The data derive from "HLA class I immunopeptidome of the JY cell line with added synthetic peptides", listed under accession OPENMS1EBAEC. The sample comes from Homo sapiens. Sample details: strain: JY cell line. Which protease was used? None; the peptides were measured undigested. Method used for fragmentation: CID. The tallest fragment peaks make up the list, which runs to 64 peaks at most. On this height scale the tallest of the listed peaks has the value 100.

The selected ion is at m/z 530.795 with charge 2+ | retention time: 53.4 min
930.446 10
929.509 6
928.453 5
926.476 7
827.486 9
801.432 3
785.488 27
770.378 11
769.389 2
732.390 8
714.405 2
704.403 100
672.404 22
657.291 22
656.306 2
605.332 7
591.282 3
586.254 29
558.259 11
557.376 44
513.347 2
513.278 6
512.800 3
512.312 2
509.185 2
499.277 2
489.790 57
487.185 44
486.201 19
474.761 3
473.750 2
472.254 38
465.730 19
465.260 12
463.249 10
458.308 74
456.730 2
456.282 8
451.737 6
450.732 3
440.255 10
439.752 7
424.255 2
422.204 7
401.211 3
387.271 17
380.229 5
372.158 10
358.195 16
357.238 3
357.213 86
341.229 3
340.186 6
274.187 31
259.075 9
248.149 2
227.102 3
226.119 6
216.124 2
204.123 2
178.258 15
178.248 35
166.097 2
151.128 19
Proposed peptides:
1. QM(ox)LDVAIRV [very high, 99%]
Modifications: oxidation on M2
Chemical formula: C45H81N13O14S
Cleavages seen: 7 of 8
Species: Homo sapiens
Observed mass: 1059.575 Da
Residues the ladder does not order: Q1-M2
Peak annotations:
  458.31 y4
  487.19 b4-NH3
  557.38 y5
  472.25 b8^2
  274.19 y2
  586.25 b5-NH3
  785.49 y7
  672.40 y6
  657.29 b6-NH3
  486.20 b4-H2O
  387.27 y3
  770.38 b7-NH3
  372.16 b3-NH3
  463.25 b8-H2O^2
  259.08 b2-NH3
  926.48 b8-NH3
  341.23 internal AIR
  656.31 b6-H2O
  769.39 b7-H2O